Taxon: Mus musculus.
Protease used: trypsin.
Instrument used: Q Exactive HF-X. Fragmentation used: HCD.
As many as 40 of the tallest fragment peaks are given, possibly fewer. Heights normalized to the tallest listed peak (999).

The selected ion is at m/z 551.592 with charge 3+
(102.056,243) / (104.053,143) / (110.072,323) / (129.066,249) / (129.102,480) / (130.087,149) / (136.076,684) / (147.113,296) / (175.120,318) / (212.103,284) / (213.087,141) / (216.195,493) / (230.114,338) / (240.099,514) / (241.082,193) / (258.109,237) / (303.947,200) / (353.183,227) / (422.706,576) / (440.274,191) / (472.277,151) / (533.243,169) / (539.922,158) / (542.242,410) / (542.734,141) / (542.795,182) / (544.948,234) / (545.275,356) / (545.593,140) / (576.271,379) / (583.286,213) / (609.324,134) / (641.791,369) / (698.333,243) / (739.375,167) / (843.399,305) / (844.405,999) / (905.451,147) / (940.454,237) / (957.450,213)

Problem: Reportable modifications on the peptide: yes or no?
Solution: No reportable modification.

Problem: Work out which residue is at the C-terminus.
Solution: Arginine, symbol R.

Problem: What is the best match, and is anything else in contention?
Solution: EQLMGHSEWDHKR
Probability: 0.99

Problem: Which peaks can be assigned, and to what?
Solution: b2-H2O at 240.099, y9++ at 576.271, y10++ at 641.791, a2 at 230.114, H immonium at 110.072, y1 at 175.120, y11++ at 698.333, a1 at 102.056, b2 at 258.109, b3-H2O at 353.183, y7 at 957.450, b2-NH3 at 241.082, y3 at 440.274, M immonium at 104.053, precursor-H2O+++ at 545.593

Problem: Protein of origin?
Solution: cGMP-inhibited 3',5'-cyclic phosphodiesterase 3A (Pde3a, Q9Z0X4), residues 317 to 329.

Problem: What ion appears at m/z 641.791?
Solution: The ion at m/z 641.791 is y10++, corresponding to the last 10 residues (MGHSEWDHKR), charge 2+.